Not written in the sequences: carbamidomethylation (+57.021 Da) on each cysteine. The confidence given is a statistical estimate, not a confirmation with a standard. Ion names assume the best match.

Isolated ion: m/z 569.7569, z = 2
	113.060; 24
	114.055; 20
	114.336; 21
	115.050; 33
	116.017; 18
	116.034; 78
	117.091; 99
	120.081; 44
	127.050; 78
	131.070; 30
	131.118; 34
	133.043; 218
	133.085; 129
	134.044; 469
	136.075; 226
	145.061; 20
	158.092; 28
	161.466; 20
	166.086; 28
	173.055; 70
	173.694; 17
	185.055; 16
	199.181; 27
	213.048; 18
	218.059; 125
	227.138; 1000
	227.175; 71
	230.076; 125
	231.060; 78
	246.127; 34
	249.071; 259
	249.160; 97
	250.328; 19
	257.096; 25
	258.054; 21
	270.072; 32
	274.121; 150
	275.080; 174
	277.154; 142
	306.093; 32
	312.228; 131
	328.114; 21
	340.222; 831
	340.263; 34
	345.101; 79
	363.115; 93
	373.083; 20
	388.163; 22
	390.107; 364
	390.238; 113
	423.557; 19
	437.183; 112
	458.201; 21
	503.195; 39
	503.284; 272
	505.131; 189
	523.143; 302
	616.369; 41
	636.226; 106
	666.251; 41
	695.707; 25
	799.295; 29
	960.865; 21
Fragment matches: b1 = 114.055, int(GG) = 115.050, y1-H2O = 116.034, imm(C(cam)) = 133.043, y1 = 134.044, imm(Y) = 136.075, int(GD-CO) = 145.061, int(GD) = 173.055, int(LL-CO) = 199.181, int(CG) = 218.059, b2 = 227.138, int(LL) = 227.175, int(GGD) = 230.076, y2-H2O = 231.060, int(LC-CO) = 246.127, y2 = 249.071, int(LY-CO) = 249.160, int(LC) = 274.121, int(CGG) = 275.080, int(LY) = 277.154, y3 = 306.093, a3 = 312.228, b3 = 340.222, y4-H2O = 345.101, y4 = 363.115, int(LCGG) = 388.163, int(CGGD) = 390.107, int(LLY) = 390.238, int(YLC) = 437.183, b4 = 503.284, y5-H2O = 505.131, y5 = 523.143, b5 = 616.369, y6 = 636.226, y7 = 799.295
Interpretation: [+42.0106]-ALLYLCGGDD, probability 0.99
Mass error: -1.7 ppm
Backbone bonds with an ion: 9 of 9
Residues the ladder does not order: none

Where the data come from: The sample comes from Homo sapiens. The data were collected using HCD fragmentation.